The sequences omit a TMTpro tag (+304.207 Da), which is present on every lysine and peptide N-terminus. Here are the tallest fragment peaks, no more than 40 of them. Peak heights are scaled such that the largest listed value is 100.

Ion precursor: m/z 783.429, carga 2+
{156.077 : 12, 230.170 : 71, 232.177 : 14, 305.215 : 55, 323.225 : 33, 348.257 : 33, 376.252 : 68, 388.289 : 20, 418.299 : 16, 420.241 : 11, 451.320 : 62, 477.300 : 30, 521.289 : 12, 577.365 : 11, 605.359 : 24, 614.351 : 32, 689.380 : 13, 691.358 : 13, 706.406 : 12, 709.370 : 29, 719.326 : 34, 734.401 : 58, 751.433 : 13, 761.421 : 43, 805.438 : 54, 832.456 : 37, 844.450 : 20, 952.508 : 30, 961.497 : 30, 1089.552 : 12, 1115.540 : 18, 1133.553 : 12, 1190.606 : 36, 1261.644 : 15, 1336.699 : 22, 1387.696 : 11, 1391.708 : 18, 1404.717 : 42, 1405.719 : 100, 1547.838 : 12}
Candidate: ATQEAFM[+31.9898]K
Confidence: 90%
Mods: dioxidation on M7; Elemental formula: C56[13C]14H114N12[15N]4O21S; Theoretical neutral mass: 1564.8416 Da; Backbone bonds with an ion: 7 of 7; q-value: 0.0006; From protein: Fructose-bisphosphate aldolase B (Aldob, Q91Y97); Location: 323-330; Taxon: Mus musculus; Neutral mass: 1564.843 Da; Order not shown by the fragments: none
Marked peaks: cleaved tag (305.22) | a1 (348.26) | b1 (376.25) | y1 (451.32) | b2 (477.30) | a3 (577.37) | b3 (605.36) | y2 (614.35) | a4 (706.41) | b4 (734.40) | y3 (761.42) | b5 (805.44) | y4 (832.46) | b6 (952.51) | y5 (961.50) | y6 (1089.55) | b7 (1115.54) | y7 (1190.61)

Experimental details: The biological source of the sample is Mus musculus. Conditions of this sample: strain: C57BL/6J; genotype: wild type; mixed in run: ages 6, 15, 24 and 30 months. Cleavage enzyme: trypsin. The measurements were made on Orbitrap Fusion Lumos.